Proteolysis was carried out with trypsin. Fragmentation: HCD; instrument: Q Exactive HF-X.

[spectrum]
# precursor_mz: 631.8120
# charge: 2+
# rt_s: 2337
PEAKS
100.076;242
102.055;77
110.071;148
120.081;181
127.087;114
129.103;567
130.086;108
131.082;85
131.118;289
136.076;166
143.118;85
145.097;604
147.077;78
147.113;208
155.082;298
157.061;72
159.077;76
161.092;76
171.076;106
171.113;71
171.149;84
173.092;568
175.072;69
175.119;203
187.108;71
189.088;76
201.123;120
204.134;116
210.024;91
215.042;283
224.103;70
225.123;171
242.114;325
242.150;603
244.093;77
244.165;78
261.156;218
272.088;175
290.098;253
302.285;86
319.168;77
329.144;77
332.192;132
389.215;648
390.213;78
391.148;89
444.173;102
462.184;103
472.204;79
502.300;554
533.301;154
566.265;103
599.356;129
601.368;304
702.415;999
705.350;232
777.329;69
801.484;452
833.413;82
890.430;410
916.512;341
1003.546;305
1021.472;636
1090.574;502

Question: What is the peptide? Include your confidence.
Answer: LQMGQGDTLSGR 99%

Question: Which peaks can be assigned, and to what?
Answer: 175.12 y1 | 319.17 y3 | 533.30 y5 | 705.35 y7 | 833.41 y8 | 890.43 y9 | 1021.47 y10 | 242.15 b2 | 566.27 y11-H2O++ | 225.12 b2-NH3

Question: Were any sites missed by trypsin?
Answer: None.

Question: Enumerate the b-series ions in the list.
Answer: b2.